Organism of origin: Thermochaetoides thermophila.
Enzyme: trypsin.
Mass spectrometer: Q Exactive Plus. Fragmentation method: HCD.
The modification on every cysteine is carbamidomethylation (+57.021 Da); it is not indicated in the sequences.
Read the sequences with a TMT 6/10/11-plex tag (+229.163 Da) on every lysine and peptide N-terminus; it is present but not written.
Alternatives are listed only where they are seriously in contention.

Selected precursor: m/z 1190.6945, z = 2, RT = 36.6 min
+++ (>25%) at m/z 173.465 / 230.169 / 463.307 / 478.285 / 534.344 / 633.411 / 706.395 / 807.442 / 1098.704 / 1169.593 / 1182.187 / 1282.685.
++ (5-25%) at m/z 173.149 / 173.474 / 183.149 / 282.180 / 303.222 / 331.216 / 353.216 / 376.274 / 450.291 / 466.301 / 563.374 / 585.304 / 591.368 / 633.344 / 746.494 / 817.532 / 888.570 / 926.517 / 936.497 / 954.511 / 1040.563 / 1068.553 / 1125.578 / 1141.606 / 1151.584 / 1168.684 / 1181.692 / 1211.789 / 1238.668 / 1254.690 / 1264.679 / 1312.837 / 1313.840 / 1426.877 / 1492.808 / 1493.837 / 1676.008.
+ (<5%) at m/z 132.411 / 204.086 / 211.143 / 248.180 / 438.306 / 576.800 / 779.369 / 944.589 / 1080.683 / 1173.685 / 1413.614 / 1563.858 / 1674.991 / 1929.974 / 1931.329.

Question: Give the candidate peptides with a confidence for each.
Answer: TFIDTFNTLPIAAIVASK (99%)

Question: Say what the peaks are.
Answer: y1 (376.274) | y2 (463.307) | y3 (534.344) | y4 (633.411) | y5 (746.494) | y6 (817.532) | y7 (888.570) | y9 (1098.704) | y10 (1211.789) | y11 (1312.837) | y12 (1426.877) | y14 (1674.991) | b1 (331.216) | b2 (478.285) | b3 (591.368) | b4 (706.395) | b5 (807.442) | b6 (954.511) | b7 (1068.553) | b8 (1169.593) | b9 (1282.685) | b11 (1492.808) | b12 (1563.858) | b6-H2O (936.497) | b8-H2O (1151.584) | b9-H2O (1264.679) | a1 (303.222) | a2 (450.291) | a3 (563.374) | a6 (926.517) | a7 (1040.563) | a8 (1141.606) | a9 (1254.690) | prec-H2O++ (1181.692) | prec-NH3++ (1182.187) | internal-LP-CO (183.149) | internal-LP (211.143) | internal-PIA (282.180) | internal-PIAA (353.216) | internal-PIAAI (466.301) | cleaved tag (230.169) | y11 isotope (1313.840) | y14 isotope (1676.008)

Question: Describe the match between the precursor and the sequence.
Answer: Against the calculated m/z of 1190.6982, the error is -3.1 ppm.

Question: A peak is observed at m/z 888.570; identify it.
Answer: m/z 888.570 is identified as y7, representing the last 7 residues (AAIVASK), charge 1+.